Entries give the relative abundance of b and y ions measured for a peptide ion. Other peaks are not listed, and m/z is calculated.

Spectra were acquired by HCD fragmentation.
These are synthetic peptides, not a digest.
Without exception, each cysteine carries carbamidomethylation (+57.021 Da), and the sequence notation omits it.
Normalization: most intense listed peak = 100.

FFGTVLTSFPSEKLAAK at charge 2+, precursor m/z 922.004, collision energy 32
```
147.113 : 13 = y(1)
218.150 : 13 = y(2)
289.187 : 14 = y(3)
295.144 : 41 = b(2)
352.166 : 21 = b(3)
402.271 : 14 = y(4)
422.250 : 2 = y(8)^2
453.213 : 26 = b(4)
495.785 : 2 = y(9)^2
530.366 : 20 = y(5)
552.282 : 12 = b(5)
589.824 : 4 = y(11)^2
646.366 : 7 = y(12)^2
659.409 : 4 = y(6)
665.366 : 4 = b(6)
695.901 : 5 = y(13)^2
746.441 : 7 = y(7)
766.413 : 5 = b(7)
774.935 : 9 = y(15)^2
843.493 : 100 = y(8)
848.469 : 4 = y(16)^2
853.445 : 3 = b(8)
990.562 : 38 = y(9)
1077.594 : 58 = y(10)
1178.642 : 96 = y(11)
1291.726 : 86 = y(12)
1390.794 : 21 = y(13)
1491.842 : 3 = y(14)
1548.863 : 15 = y(15)
1554.820 : 3 = b(14)
1625.857 : 2 = b(15)
```

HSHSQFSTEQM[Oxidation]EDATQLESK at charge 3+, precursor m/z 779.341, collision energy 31
```
147.113 : 19 = y(1)
225.098 : 34 = b(2)
234.145 : 93 = y(2)
289.128 : 40 = b(5)^2
362.157 : 16 = b(3)
362.662 : 51 = b(6)^2
363.187 : 41 = y(3)
406.178 : 25 = b(7)^2
449.189 : 8 = b(4)
456.702 : 21 = b(8)^2
476.271 : 59 = y(4)
521.223 : 41 = b(9)^2
577.248 : 50 = b(5)
585.252 : 67 = b(10)^2
604.330 : 25 = y(5)
648.293 : 6 = y(11)^2
658.770 : 29 = b(11)^2
705.378 : 51 = y(6)
723.291 : 10 = b(12)^2
724.316 : 80 = b(6)
776.415 : 77 = y(7)
780.805 : 18 = b(13)^2
811.348 : 32 = b(7)
816.323 : 9 = b(14)^2
891.442 : 99 = y(8)
912.396 : 27 = b(8)
987.418 : 7 = b(17)^2
1020.484 : 100 = y(9)
1041.438 : 65 = b(9)
1167.520 : 58 = y(10)
1169.497 : 34 = b(10)
1295.578 : 18 = y(11)
```

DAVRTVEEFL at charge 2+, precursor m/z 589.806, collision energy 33
```
132.102 : 18 = y(1)
187.071 : 5 = b(2)
279.170 : 20 = y(2)
386.203 : 3 = b(7)^2
442.241 : 5 = b(4)
450.725 : 2 = b(8)^2
543.289 : 3 = b(5)
642.357 : 12 = b(6)
771.400 : 27 = b(7)
893.473 : 3 = y(7)
900.442 : 100 = b(8)
1047.510 : 21 = b(9)
```

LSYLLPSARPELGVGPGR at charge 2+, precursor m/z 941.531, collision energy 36
```
175.119 : 41 = y(1)
201.123 : 24 = b(2)
329.193 : 12 = y(3)
364.187 : 100 = b(3)
386.215 : 6 = y(4)
477.271 : 41 = b(4)
485.283 : 12 = y(5)
542.305 : 12 = y(6)
646.857 : 29 = y(13)^2
655.389 : 29 = y(7)
703.399 : 18 = y(14)^2
759.941 : 6 = y(15)^2
841.473 : 6 = y(16)^2
881.484 : 53 = y(9)
884.989 : 12 = y(17)^2
1001.578 : 6 = b(9)
1227.673 : 24 = b(11)
1292.707 : 18 = y(13)
1553.869 : 6 = b(15)
```

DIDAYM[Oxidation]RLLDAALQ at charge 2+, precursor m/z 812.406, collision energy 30
```
147.076 : 100 = y(1)
229.118 : 15 = b(2)
260.160 : 58 = y(2)
331.198 : 6 = y(3)
344.145 : 13 = b(3)
402.235 : 2 = y(4)
415.182 : 8 = b(4)
441.195 : 3 = b(7)^2
497.737 : 10 = b(8)^2
517.262 : 2 = y(5)
554.279 : 6 = b(9)^2
578.246 : 2 = b(5)
611.792 : 29 = b(10)^2
647.311 : 16 = b(11)^2
682.829 : 3 = b(12)^2
881.382 : 5 = b(7)
899.531 : 3 = y(8)
994.466 : 18 = b(8)
1046.566 : 3 = y(9)
1107.550 : 14 = b(9)
1209.630 : 3 = y(10)
1222.577 : 20 = b(10)
1293.614 : 13 = b(11)
1364.651 : 43 = b(12)
1395.694 : 2 = y(12)
1477.736 : 19 = b(13)
```

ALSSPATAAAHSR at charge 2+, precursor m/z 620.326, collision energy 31
```
175.119 : 2 = y(1)
185.128 : 33 = b(2)
262.151 : 5 = y(2)
272.160 : 10 = b(3)
357.188 : 4 = y(7)^2
359.193 : 3 = b(4)
392.707 : 2 = y(8)^2
399.210 : 7 = y(3)
441.233 : 77 = y(9)^2
470.247 : 11 = y(4)
484.749 : 22 = y(10)^2
527.282 : 1 = b(6)
528.265 : 19 = y(11)^2
541.284 : 18 = y(5)
584.807 : 3 = y(12)^2
612.321 : 20 = y(6)
713.369 : 24 = y(7)
784.406 : 15 = y(8)
881.459 : 100 = y(9)
968.491 : 15 = y(10)
978.500 : 1 = b(11)
1055.523 : 36 = y(11)
```

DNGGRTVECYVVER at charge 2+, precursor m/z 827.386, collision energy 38
```
175.119 : 89 = y(1)
230.077 : 14 = b(2)
304.162 : 14 = y(2)
403.230 : 11 = y(3)
500.221 : 13 = b(5)
502.298 : 10 = y(4)
665.362 : 9 = y(5)
769.873 : 100 = y(13)^2
825.392 : 26 = y(6)
829.380 : 15 = b(8)
954.435 : 37 = y(7)
989.411 : 16 = b(9)
1053.503 : 29 = y(8)
1152.474 : 23 = b(10)
1154.551 : 36 = y(9)
1251.542 : 18 = b(11)
1479.653 : 12 = b(13)
```

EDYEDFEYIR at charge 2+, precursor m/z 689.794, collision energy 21
```
175.119 : 32 = y(1)
245.077 : 31 = b(2)
288.203 : 25 = y(2)
408.140 : 19 = b(3)
451.266 : 48 = y(3)
537.183 : 13 = b(4)
567.759 : 37 = y(8)^2
580.309 : 51 = y(4)
652.210 : 6 = b(5)
727.377 : 57 = y(5)
799.278 : 4 = b(6)
842.404 : 100 = y(6)
928.321 : 4 = b(7)
971.447 : 54 = y(7)
1091.384 : 4 = b(8)
1134.510 : 34 = y(8)
1204.468 : 4 = b(9)
1249.537 : 5 = y(9)
```

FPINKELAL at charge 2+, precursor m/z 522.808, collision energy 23
```
132.102 : 14 = y(1)
203.139 : 18 = y(2)
245.128 : 16 = b(2)
316.223 : 1 = y(3)
358.213 : 6 = b(3)
400.747 : 4 = y(7)^2
421.742 : 6 = b(7)^2
449.274 : 100 = y(8)^2
457.261 : 36 = b(8)^2
472.255 : 1 = b(4)
573.361 : 3 = y(5)
600.350 : 2 = b(5)
687.404 : 19 = y(6)
729.393 : 4 = b(6)
800.488 : 29 = y(7)
842.477 : 18 = b(7)
897.540 : 12 = y(8)
913.514 : 17 = b(8)
```

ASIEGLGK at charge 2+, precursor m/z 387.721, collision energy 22
```
147.113 : 2 = y(1)
159.076 : 42 = b(2)
204.134 : 14 = y(2)
272.160 : 3 = b(3)
308.687 : 41 = y(6)^2
317.218 : 4 = y(3)
352.203 : 13 = y(7)^2
374.240 : 42 = y(4)
401.203 : 3 = b(4)
503.282 : 89 = y(5)
616.366 : 100 = y(6)
703.398 : 52 = y(7)
```

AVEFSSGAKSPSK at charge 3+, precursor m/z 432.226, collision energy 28
```
147.113 : 7 = y(1)
171.113 : 37 = b(2)
234.145 : 3 = y(2)
300.155 : 2 = b(3)
331.198 : 10 = y(3)
337.695 : 3 = y(7)^2
381.211 : 12 = y(8)^2
418.230 : 12 = y(4)
424.727 : 34 = y(9)^2
498.261 : 48 = y(10)^2
546.325 : 7 = y(5)
562.783 : 100 = y(11)^2
612.317 : 9 = y(12)^2
617.362 : 5 = y(6)
674.383 : 15 = y(7)
761.415 : 17 = y(8)
848.447 : 31 = y(9)
995.516 : 2 = y(10)
```

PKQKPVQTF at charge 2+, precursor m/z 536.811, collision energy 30
```
166.086 : 87 = y(1)
226.155 : 84 = b(2)
267.134 : 70 = y(2)
354.214 : 37 = b(3)
403.748 : 51 = b(7)^2
454.272 : 100 = b(8)^2
482.309 : 31 = b(4)
488.285 : 41 = y(8)^2
591.314 : 62 = y(5)
678.430 : 20 = b(6)
719.409 : 29 = y(6)
806.488 : 45 = b(7)
847.467 : 52 = y(7)
975.562 : 24 = y(8)
```

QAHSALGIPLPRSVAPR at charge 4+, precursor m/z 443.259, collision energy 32
```
175.119 : 2 = y(1)
331.538 : 5 = y(9)^3
337.162 : 1 = b(3)
391.735 : 23 = y(7)^2
424.194 : 1 = b(4)
448.277 : 6 = y(8)^2
495.231 : 3 = b(5)
496.804 : 100 = y(9)^2
529.309 : 2 = y(5)
553.346 : 1 = y(10)^2
581.856 : 9 = y(11)^2
608.315 : 1 = b(6)
638.398 : 2 = y(12)^2
665.337 : 17 = b(7)
778.421 : 1 = b(8)
```

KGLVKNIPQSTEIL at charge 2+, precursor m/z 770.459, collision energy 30
```
132.102 : 4 = y(1)
186.124 : 1 = b(2)
245.186 : 15 = y(2)
299.208 : 4 = b(3)
374.229 : 2 = y(3)
398.276 : 17 = b(4)
489.808 : 8 = b(9)^2
526.371 : 6 = b(5)
533.324 : 6 = b(10)^2
562.308 : 1 = y(5)
583.848 : 13 = b(11)^2
621.359 : 1 = y(11)^2
648.370 : 100 = b(12)^2
704.912 : 35 = b(13)^2
753.498 : 43 = b(7)
787.420 : 20 = y(7)
850.551 : 3 = b(8)
900.504 : 2 = y(8)
978.609 : 10 = b(9)
1065.641 : 4 = b(10)
1142.642 : 2 = y(10)
1166.689 : 4 = b(11)
1295.732 : 10 = b(12)
```